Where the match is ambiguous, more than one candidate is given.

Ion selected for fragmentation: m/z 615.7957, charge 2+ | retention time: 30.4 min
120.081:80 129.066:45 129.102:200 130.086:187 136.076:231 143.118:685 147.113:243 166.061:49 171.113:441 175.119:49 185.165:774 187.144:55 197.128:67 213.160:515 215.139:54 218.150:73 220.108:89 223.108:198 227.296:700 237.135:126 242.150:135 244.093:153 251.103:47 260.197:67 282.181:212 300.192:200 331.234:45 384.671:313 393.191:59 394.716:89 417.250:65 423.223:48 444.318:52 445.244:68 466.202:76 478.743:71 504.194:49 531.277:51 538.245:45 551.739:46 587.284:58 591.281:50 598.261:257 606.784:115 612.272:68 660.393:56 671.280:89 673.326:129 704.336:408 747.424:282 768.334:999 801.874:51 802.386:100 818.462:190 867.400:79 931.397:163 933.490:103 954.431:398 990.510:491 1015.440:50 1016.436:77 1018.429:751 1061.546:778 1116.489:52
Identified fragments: 175.119 (y1 +R), 393.191 (y3 +M[Oxidation]A), 671.280 (y5 +YD), 768.334 (y6 +P), 384.671 (y6^2), 931.397 (y7 +Y), 466.202 (y7^2), 1018.429 (y8 +S), 213.160 (b2 +LV), 300.192 (b3 +S), 704.336 (y6-CH4SO), 867.400 (y7-CH4SO), 954.431 (y8-CH4SO), 282.181 (b3-H2O), 445.244 (b4-H2O), 185.165 (a2), 606.784 (p-H2O^2), 136.076 (immonium Y)
Rank 1: LVSYPYDM[Oxidation]AR
Probability correct: 0.99
Molecular formula: C55H83N13O17S; Intensity explained: 44%; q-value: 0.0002; From protein: Adipocyte enhancer-binding protein 1 (AEBP1, Q8IUX7); Location: 768-777; Species: Homo sapiens; Measured neutral mass: 1229.577 Da; Order taken from the database: L1-V2, Y6-D7, M8-A9
Probably co-isolated: AVAGDASESALLK/2 at m/z 616.33, with 147.113 (y1), 171.113 (b2), 242.150 (b3), 260.197 (y2), 444.318 (y4), 660.393 (y6), 747.424 (y7), 818.462 (y8), 933.490 (y9), 990.510 (y10), 1061.546 (y11)

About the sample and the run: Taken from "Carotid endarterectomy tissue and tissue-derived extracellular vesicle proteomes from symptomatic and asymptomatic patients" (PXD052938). Sample source (organism): Homo sapiens. The proteins were cleaved with trypsin. Mass spectrometer Orbitrap Exploris 480, fragmentation HCD.